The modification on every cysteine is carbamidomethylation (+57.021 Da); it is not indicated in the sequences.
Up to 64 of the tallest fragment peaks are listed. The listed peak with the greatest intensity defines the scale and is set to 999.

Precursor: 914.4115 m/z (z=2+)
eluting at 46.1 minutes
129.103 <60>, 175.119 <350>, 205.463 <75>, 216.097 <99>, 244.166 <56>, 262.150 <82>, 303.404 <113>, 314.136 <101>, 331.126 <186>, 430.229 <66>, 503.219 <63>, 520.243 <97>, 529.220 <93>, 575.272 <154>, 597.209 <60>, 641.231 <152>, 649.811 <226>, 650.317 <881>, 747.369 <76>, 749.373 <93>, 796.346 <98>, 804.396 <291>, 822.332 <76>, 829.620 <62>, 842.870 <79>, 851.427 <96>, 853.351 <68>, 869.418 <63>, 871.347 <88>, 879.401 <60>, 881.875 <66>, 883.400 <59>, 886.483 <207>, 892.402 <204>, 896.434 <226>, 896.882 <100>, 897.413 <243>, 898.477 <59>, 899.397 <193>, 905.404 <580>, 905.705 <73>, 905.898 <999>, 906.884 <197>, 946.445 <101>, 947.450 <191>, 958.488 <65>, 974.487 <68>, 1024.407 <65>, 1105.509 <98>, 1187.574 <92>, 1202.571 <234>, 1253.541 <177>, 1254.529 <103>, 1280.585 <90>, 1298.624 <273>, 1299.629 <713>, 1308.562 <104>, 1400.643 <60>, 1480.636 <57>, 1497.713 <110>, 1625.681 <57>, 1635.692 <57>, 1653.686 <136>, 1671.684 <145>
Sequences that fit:
1. SQDPTPPSAPQ[Deamidated]EATEGSK - more likely than not, 65%
Precursor neutral mass: 1826.808 Da
Assigned peaks: 905.90 parent-NH3^2+, 650.32 y13^2+, 1299.63 y13, 905.40 parent-H2O^2+, 1202.57 y12, 947.45 y9, 331.13 b3, 575.27 y6-NH3, 1497.71 y15, 314.14 int DPT, 216.10 b2, 1105.51 y11, 749.37 y15^2+, 529.22 b5, 129.10 y1-H2O, 1400.64 y14

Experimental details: Organism of origin: Homo sapiens. Sample conditions: material: anti-Flag immunoprecipitate from whole-cell lysate; extract: Flag affinity pull-down, SDS-PAGE gel bands. Protein digestion was performed with trypsin. Tandem mass spectra were obtained on Q Exactive HF by means of HCD fragmentation.